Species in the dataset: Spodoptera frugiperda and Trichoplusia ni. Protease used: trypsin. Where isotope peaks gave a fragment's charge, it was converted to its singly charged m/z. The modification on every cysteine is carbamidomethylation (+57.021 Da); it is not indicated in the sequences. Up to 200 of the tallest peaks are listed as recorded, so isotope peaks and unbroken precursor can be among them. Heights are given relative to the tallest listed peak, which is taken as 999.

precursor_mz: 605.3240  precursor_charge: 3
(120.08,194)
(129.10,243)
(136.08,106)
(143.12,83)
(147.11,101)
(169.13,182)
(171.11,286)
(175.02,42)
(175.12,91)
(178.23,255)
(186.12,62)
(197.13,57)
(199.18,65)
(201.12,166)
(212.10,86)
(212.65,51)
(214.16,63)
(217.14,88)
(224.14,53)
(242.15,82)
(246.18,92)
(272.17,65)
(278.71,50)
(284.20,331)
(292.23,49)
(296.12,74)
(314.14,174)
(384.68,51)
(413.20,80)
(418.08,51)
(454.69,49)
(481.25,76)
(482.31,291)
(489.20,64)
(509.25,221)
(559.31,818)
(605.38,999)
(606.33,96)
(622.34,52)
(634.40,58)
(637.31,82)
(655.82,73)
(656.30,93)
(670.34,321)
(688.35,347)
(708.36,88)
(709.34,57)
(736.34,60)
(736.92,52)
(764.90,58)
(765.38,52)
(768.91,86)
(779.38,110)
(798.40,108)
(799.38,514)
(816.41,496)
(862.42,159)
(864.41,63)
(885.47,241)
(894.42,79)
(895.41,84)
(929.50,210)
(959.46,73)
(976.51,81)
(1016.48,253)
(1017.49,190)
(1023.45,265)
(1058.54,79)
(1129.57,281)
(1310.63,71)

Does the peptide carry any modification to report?
No.

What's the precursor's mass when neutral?
1812.950 Da, obtained as 3 × (m/z − 1.00728).

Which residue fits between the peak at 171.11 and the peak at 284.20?
Observed difference: 113.09. Matching residue: leucine or isoleucine (L/I). Residue mass: 113.08.

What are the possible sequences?
VALLSTGNELQEPSEVK (confidence 99%)

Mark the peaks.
[(129.10, "y1-H2O"), (143.12, "a2"), (147.11, "y1"), (171.11, "b2"), (201.12, "int. LS"), (214.16, "int. LQ-CO"), (242.15, "int. LQ"), (246.18, "y2"), (284.20, "b3"), (296.12, "int. EPS-H2O"), (314.14, "int. EPS"), (413.20, "int. PSEV"), (559.31, "y5"), (670.34, "y6-H2O"), (688.35, "y6"), (709.34, "y13++"), (798.40, "y7-H2O"), (799.38, "y7-NH3"), (816.41, "y7"), (885.47, "b9"), (929.50, "y8"), (1058.54, "y9")]

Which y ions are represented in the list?
y1, y2, y5, y6, y7, y8, y9 and y13.

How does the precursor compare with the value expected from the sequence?
The expected m/z is 605.3229, making the error +1.8 ppm.

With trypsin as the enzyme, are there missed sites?
No site was missed.

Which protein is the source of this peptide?
Gephyrin (LOC118274458, A0A9R0DCC4, Spodoptera frugiperda), residues 376 to 392; the same sequence is also encoded elsewhere (other genes: 2).